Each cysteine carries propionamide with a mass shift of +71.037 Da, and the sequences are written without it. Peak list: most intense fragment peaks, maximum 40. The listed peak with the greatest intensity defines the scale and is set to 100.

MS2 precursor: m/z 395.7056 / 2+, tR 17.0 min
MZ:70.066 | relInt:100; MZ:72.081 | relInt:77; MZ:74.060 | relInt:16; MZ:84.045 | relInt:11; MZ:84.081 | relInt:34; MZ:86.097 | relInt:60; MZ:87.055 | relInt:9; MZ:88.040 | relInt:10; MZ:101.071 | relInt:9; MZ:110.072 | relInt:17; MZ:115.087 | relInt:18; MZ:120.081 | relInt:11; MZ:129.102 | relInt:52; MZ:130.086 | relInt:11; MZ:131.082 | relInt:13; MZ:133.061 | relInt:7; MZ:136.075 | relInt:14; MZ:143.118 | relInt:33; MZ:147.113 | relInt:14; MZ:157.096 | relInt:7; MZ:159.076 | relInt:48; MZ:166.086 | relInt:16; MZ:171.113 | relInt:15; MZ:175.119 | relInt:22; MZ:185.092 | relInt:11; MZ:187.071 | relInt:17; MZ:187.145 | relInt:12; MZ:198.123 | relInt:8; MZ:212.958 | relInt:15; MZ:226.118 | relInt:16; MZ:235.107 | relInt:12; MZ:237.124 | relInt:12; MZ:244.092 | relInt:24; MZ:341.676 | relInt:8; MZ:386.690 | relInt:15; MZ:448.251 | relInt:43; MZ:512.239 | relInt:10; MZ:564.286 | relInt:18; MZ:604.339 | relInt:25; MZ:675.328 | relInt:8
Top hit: DAGVSVSR
Conf.: highly likely
Also possible: none
Modified residues: none
Calculated monoisotopic mass: 789.3981 Da
Error: -1.8 ppm
Bonds covered: 4 of 7
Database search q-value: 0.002
Species: Bos taurus
Order taken from the database: D1-A2, S5-S7
Assigned peaks:
72.08,Imm-V
88.04,a1
159.08,a2
175.12,y1
187.07,b2
244.09,b3
448.25,y4
604.34,y6

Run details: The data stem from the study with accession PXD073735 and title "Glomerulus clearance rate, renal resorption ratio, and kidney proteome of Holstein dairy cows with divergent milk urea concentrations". The biological material was derived from Bos taurus. Sample details: strain: German Holstein; material: kidney cortex and medulla; medium: total mixed ration, 15% crude protein. The digest was prepared with trypsin. Spectra from Q Exactive HF.